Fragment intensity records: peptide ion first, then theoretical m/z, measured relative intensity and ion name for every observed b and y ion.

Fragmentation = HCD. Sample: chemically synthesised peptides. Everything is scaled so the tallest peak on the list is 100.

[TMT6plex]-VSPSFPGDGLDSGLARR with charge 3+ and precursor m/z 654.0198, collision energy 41
166.114|2.0 [y2++]
175.119|54.0 [y1]
201.632|2.0 [y3++]
258.174|2.0 [y4++]
286.685|7.0 [y5++]
329.239|47.0 [b1]
330.201|100.0 [y6++]
387.714|8.0 [y7++]
402.257|4.0 [y3]
416.271|57.0 [b2]
444.257|2.0 [y8++]
472.767|72.0 [y9++]
515.341|2.0 [y4]
530.281|3.0 [y10++]
558.791|2.0 [y11++]
572.363|25.0 [y5]
600.355|71.0 [b4]
607.318|21.0 [y12++]
659.395|24.0 [y6]
680.852|3.0 [y13++]
724.368|3.0 [y14++]
747.424|38.0 [b5]
772.894|7.0 [y15++]
774.422|5.0 [y7]
816.410|6.0 [y16++]
893.470|4.0 [b16++]
901.498|5.0 [b7]
944.527|9.0 [y9]
1016.525|10.0 [b8]
1073.547|4.0 [b9]
1116.576|2.0 [y11]
1213.628|3.0 [y12]
1301.657|2.0 [b11]

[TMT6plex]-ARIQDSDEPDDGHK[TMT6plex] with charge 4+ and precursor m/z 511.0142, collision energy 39
229.158|3.0 [b2++]
257.171|62.0 [y2++]
285.682|35.0 [y3++]
301.207|1.0 [b1]
343.195|28.0 [y4++]
349.729|3.0 [b4++]
376.276|100.0 [y1]
400.709|4.0 [y5++]
407.243|27.0 [b5++]
449.235|19.0 [y6++]
450.759|3.0 [b6++]
457.308|1.0 [b2]
508.272|85.0 [b7++]
513.335|14.0 [y2]
513.756|2.0 [y7++]
555.927|3.0 [b13+++]
570.356|12.0 [y3]
571.270|1.0 [y8++]
572.793|62.0 [b8++]
614.786|2.0 [y9++]
621.320|3.0 [b9++]
672.299|1.0 [y10++]
678.833|25.0 [b10++]
685.383|5.0 [y4]
736.347|25.0 [b11++]
764.857|15.0 [b12++]
800.410|3.0 [y5]
813.478|2.0 [b5]
897.463|2.0 [y6]
1015.537|3.0 [b7]
1144.580|3.0 [b8]

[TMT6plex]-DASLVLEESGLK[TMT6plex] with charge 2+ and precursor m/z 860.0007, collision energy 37
345.197|55.0 [b1]
376.276|61.0 [y1]
416.234|32.0 [b2]
489.360|15.0 [y2]
503.266|75.0 [b3]
546.381|30.0 [y3]
616.350|100.0 [b4]
633.413|46.0 [y4]
715.419|99.0 [b5]
762.456|34.0 [y5]
828.503|41.0 [b6]
891.498|37.0 [y6]
957.545|33.0 [b7]
1004.583|54.0 [y7]
1086.588|23.0 [b8]
1103.651|27.0 [y8]
1173.620|9.0 [b9]
1216.735|10.0 [y9]
1230.641|10.0 [b10]
1303.767|11.0 [y10]
1343.726|8.0 [b11]
1374.804|11.0 [y11]

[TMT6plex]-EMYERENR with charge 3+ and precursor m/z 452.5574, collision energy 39
175.119|83.0 [y1]
287.656|30.0 [y4++]
289.162|66.0 [y2]
359.213|90.0 [b1]
418.204|38.0 [y3]
433.709|8.0 [y6++]
469.734|28.0 [b5++]
490.253|100.0 [b2]
499.230|44.0 [y7++]
534.255|18.0 [b6++]
653.317|39.0 [b3]
782.359|22.0 [b4]

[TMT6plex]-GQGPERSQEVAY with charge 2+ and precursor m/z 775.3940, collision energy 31
182.081|7.0 [y1]
253.118|9.0 [y2]
287.192|8.0 [b1]
352.187|1.0 [y3]
415.250|14.0 [b2]
427.738|10.0 [b6++]
471.254|6.0 [b7++]
472.272|11.0 [b3]
535.283|9.0 [b8++]
599.804|95.0 [b9++]
649.339|89.0 [b10++]
684.857|100.0 [b11++]
698.367|19.0 [b5]
852.421|14.0 [y7]
854.468|2.0 [b6]
941.500|2.0 [b7]
1069.559|3.0 [b8]
1078.516|7.0 [y9]
1135.538|15.0 [y10]
1198.601|8.0 [b9]
1263.596|6.0 [y11]
1297.670|3.0 [b10]
1368.707|2.0 [b11]

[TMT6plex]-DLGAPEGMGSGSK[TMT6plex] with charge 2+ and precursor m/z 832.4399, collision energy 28
345.197|68.0 [b1]
376.276|20.0 [y1]
458.281|28.0 [b2]
463.308|10.0 [y2]
515.303|71.0 [b3]
520.329|20.0 [y3]
539.774|7.0 [y9++]
575.292|2.0 [y10++]
586.340|93.0 [b4]
607.361|13.0 [y4]
664.383|35.0 [y5]
683.393|4.0 [b5]
795.423|13.0 [y6]
812.435|20.0 [b6]
852.445|41.0 [y7]
869.457|13.0 [b7]
981.487|10.0 [y8]
1000.497|9.0 [b8]
1057.519|5.0 [b9]
1078.540|100.0 [y9]
1144.551|4.0 [b10]
1149.577|10.0 [y10]
1201.572|3.0 [b11]
1206.599|21.0 [y11]
1288.604|4.0 [b12]
1319.683|16.0 [y12]

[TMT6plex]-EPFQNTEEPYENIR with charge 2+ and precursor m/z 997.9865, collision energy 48
175.119|75.0 [y1]
288.203|18.0 [y2]
359.213|100.0 [b1]
402.246|28.0 [y3]
456.266|28.0 [b2]
525.249|2.0 [y8++]
531.289|7.0 [y4]
603.334|21.0 [b3]
694.352|3.0 [y5]
731.393|14.0 [b4]
791.405|30.0 [y6]
845.435|8.0 [b5]
920.447|4.0 [y7]
946.483|2.0 [b6]
1049.490|2.0 [y8]
1075.526|3.0 [b7]
1150.537|1.0 [y9]
1204.568|2.0 [b8]
1264.580|1.0 [y10]

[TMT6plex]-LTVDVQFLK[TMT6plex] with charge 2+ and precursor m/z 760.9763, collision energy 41
343.254|45.0 [b1]
376.276|52.0 [y1]
444.302|40.0 [b2]
489.360|27.0 [y2]
543.370|14.0 [b3]
636.428|25.0 [y3]
658.397|100.0 [b4]
757.466|21.0 [b5]
764.487|15.0 [y4]
863.555|16.0 [y5]
885.524|28.0 [b6]
978.582|9.0 [y6]
1032.593|10.0 [b7]
1077.651|3.0 [y7]
1145.677|3.0 [b8]
1178.698|6.0 [y8]

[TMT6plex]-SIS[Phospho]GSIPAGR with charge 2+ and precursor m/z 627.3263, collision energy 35
175.119|64.0 [y1]
232.140|10.0 [y2]
303.178|6.0 [y3]
317.202|55.0 [b1]
400.230|100.0 [y4]
430.286|29.0 [b2]
513.314|20.0 [y5]
600.346|8.0 [y6]
657.368|55.0 [y7]
854.422|6.0 [b6]